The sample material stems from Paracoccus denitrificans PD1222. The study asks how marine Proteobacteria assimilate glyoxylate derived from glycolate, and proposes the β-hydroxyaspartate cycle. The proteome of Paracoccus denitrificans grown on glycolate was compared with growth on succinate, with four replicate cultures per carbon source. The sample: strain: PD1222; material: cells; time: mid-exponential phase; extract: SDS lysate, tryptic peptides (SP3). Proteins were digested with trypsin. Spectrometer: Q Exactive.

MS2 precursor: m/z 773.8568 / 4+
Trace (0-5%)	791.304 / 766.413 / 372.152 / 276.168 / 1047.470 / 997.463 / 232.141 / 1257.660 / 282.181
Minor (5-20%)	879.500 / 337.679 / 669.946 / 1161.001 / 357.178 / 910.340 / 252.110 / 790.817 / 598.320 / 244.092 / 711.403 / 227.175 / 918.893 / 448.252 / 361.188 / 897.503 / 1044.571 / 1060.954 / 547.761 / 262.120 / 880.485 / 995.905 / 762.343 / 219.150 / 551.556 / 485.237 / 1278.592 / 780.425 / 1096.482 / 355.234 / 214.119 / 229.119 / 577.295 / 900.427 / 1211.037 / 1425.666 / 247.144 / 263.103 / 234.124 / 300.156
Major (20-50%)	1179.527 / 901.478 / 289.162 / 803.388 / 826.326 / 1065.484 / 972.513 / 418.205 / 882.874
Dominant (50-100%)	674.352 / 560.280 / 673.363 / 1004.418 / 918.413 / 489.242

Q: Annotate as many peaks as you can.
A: y(2)+ at 232.141, y(3)+ at 289.162, y(4)+ at 418.205, y(5)+ at 489.242, y(6)+ at 560.280, y(7)+ at 673.363, y(9)+ at 901.478, y(10)+ at 972.513, b(2)+ at 252.110, b(8)+ at 910.340, b(14)++ at 790.817, b(15)++ at 826.326, b(16)++ at 882.874, b(19)++ at 1004.418, b(19)+++ at 669.946, b(20)++ at 1060.954, b(21)++ at 1096.482, b(22)++ at 1161.001, b(19)-NH3++ at 995.905, internal DL at 229.119, internal AGD at 244.092, internal DLA at 300.156, internal LAGD at 357.178

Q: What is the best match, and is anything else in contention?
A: NHGDSFHDPDHSYAALAGDLAEVIAAEGGR (firm)
Further peaks fit a co-eluting peptide: IIQDQLSVFVNFDEPETATR [z=3] - b(2)+ at 227.175, y(2)+ at 276.168, b(3)+ at 355.234, y(4)+ at 448.252, y(5)+ at 577.295, b(5)+ at 598.320, y(6)+ at 674.352, b(6)+ at 711.403, y(7)+ at 803.388, b(8)+ at 897.503, y(8)+ at 918.413, b(9)+ at 1044.571, y(9)+ at 1065.484, y(10)+ at 1179.527, y(11)+ at 1278.592, y(12)+ at 1425.666